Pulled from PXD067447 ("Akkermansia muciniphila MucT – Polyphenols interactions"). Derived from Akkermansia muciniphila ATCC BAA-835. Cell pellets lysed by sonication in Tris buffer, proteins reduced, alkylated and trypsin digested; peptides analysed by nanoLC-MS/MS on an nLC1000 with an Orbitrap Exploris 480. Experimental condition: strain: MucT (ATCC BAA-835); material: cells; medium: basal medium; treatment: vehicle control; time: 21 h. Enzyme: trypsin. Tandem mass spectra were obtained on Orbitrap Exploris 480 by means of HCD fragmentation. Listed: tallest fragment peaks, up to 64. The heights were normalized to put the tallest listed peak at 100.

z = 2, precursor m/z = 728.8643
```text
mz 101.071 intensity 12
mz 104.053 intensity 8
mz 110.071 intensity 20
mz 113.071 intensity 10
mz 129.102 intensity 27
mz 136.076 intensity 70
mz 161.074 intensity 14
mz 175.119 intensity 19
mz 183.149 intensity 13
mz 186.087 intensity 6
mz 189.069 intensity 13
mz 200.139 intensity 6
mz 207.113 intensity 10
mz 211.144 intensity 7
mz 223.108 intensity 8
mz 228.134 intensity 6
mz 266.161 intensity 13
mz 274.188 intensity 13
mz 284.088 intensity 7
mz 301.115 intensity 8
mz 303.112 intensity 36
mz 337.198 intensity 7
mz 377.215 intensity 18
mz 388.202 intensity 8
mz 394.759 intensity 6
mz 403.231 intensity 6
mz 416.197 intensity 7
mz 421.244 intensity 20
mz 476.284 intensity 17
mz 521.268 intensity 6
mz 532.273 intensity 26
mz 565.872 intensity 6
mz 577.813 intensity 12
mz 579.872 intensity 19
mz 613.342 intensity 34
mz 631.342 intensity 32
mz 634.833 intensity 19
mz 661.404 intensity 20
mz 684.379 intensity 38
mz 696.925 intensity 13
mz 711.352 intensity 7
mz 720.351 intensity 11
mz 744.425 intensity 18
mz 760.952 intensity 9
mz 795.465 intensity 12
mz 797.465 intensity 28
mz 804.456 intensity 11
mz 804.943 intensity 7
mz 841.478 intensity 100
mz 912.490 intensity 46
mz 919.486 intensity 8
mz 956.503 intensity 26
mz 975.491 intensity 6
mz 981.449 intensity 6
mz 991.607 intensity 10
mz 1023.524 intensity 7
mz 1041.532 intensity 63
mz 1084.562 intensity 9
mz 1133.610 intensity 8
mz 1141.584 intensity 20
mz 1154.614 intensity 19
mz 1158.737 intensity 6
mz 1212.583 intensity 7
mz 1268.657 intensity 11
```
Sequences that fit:
* GMNLEDLAHVTTR [almost certain]
Mods: none
Calculated mass: 1455.7140 Da
Mass error: +0.0 ppm
Share of listed intensity explained: 43%
Bond coverage: 10 of 12
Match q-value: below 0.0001
Organism: Akkermansia muciniphila
Precursor neutral mass: 1455.714 Da
Labelled peaks:
```text
mz 101.071 intensity 12 "none"
mz 104.053 intensity 8 "immonium M"
mz 110.071 intensity 20 "immonium H"
mz 113.071 intensity 10 "none"
mz 129.102 intensity 27 "none"
mz 136.076 intensity 70 "none"
mz 161.074 intensity 14 "a2"
mz 175.119 intensity 19 "y1"
mz 183.149 intensity 13 "none"
mz 186.087 intensity 6 "none"
mz 189.069 intensity 13 "b2"
mz 200.139 intensity 6 "int NL-CO"
mz 207.113 intensity 10 "none"
mz 211.144 intensity 7 "none"
mz 223.108 intensity 8 "none"
mz 228.134 intensity 6 "int NL"
mz 266.161 intensity 13 "none"
mz 274.188 intensity 13 "none"
mz 284.088 intensity 7 "none"
mz 301.115 intensity 8 "none"
mz 303.112 intensity 36 "b3"
mz 337.198 intensity 7 "none"
mz 377.215 intensity 18 "y3"
mz 388.202 intensity 8 "a4"
mz 394.759 intensity 6 "none"
mz 403.231 intensity 6 "none"
mz 416.197 intensity 7 "b4"
mz 421.244 intensity 20 "none"
mz 476.284 intensity 17 "y4"
mz 521.268 intensity 6 "y9^2"
mz 532.273 intensity 26 "none"
mz 565.872 intensity 6 "none"
mz 577.813 intensity 12 "y10^2"
mz 579.872 intensity 19 "none"
mz 613.342 intensity 34 "y5"
mz 631.342 intensity 32 "none"
mz 634.833 intensity 19 "y11^2"
mz 661.404 intensity 20 "none"
mz 684.379 intensity 38 "y6"
mz 696.925 intensity 13 "none"
mz 711.352 intensity 7 "none"
mz 720.351 intensity 11 "precursor-NH3^2"
mz 744.425 intensity 18 "none"
mz 760.952 intensity 9 "none"
mz 795.465 intensity 12 "none"
mz 797.465 intensity 28 "y7"
mz 804.456 intensity 11 "none"
mz 804.943 intensity 7 "none"
mz 841.478 intensity 100 "none"
mz 912.490 intensity 46 "y8"
mz 919.486 intensity 8 "none"
mz 956.503 intensity 26 "none"
mz 975.491 intensity 6 "none"
mz 981.449 intensity 6 "b9"
mz 991.607 intensity 10 "none"
mz 1023.524 intensity 7 "y9-H2O"
mz 1041.532 intensity 63 "y9"
mz 1084.562 intensity 9 "none"
mz 1133.610 intensity 8 "none"
mz 1141.584 intensity 20 "none"
mz 1154.614 intensity 19 "y10"
mz 1158.737 intensity 6 "none"
mz 1212.583 intensity 7 "none"
mz 1268.657 intensity 11 "y11"
```
Probable co-eluting peptide: HKAPIKLITGVYAQSYGQDPLVEEVR [z=4] - b2 266.161, y2 274.188, b3 337.198, y3 403.231, y4 532.273, y5 631.342, y6 744.425, y7 841.478, y8 956.503, y9 1084.562, y10 1141.584, b11 1158.737